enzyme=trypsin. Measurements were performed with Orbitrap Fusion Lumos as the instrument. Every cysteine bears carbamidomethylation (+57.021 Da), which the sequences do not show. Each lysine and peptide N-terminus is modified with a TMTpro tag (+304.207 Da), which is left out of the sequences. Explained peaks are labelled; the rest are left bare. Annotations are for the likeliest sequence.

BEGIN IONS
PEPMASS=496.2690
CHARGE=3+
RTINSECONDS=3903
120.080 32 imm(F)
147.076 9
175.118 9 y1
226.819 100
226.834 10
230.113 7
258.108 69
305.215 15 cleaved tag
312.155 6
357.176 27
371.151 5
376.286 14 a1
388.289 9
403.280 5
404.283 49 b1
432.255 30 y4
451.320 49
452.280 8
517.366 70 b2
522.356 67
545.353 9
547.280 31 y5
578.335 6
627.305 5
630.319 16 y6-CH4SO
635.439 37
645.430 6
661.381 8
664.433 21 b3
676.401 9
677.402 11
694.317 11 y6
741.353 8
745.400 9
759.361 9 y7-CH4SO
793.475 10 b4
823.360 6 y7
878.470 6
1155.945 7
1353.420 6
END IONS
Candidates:
1) VLFEM[Oxidation]N[Deamidated]GVTR 99%
Mods: oxidation on M5 and deamidation on N6
Elemental formula: C59[13C]7H108N14[15N]2O20S
Calculated monoisotopic mass: 1485.7822 Da
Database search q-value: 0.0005
Protein match: Large ribosomal subunit protein uL16 (rplP, Q6MJ21)
Location: 102-111
Taxon: Bdellovibrio bacteriovorus
Observed mass: 1485.785 Da
Order taken from the database: G7-T9